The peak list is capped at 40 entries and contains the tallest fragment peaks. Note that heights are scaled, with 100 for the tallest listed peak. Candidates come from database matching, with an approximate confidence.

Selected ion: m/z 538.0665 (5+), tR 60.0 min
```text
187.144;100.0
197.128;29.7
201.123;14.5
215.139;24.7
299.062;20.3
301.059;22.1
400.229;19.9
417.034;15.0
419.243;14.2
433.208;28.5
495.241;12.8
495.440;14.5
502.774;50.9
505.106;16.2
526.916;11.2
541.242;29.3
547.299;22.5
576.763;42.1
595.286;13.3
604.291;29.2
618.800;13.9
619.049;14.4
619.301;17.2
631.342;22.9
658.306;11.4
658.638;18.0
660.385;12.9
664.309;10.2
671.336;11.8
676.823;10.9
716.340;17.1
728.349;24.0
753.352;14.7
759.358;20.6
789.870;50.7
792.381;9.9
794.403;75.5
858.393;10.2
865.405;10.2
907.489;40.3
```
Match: TLPVEGVQFHPESIASEHGHDMIR
Posterior probability: 99%
Competing matches: none in contention
Mods: none; Monoisotopic mass: 2685.2969 Da; Intensity explained: 60%; Backbone bonds with an ion: 14 of 23; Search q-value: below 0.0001; From protein: Anthranilate synthase, component II (Pden_2136, A1B3Y4); Species: Paracoccus denitrificans; Observed mass: 2685.296 Da; Residues whose order the peaks leave open: T1-L2, G6-V7, Q8-F9, P11-E12, S13-I14, S16-E17, H20-D21, M22-R24
Fragment ions: a2 = 187.144 | b2-H2O = 197.128 | int. SI = 201.123 | b2 = 215.139 | y3 = 419.243 | y7^2 = 433.208 | y22^5 = 495.241 | y22^5 iso1 = 495.440 | y14^3 = 526.916 | y9^2 = 541.242 | y10^2 = 576.763 | y17^3 = 664.309 | y5 = 671.336 | y12^2 = 676.823 | y19^3 = 716.340 | y6 = 728.349 | y20^3 = 759.358 | y14^2 = 789.870 | y21^3 = 792.381 | b15-H2O^2 = 794.403 | y15^2 = 858.393 | y7 = 865.405

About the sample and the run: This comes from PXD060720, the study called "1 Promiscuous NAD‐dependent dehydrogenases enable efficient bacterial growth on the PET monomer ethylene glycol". Organism: Paracoccus denitrificans SD1. Experimental condition: material: cells. The enzyme used for digestion was trypsin. Fragmentation: HCD; instrument: Orbitrap Exploris 480.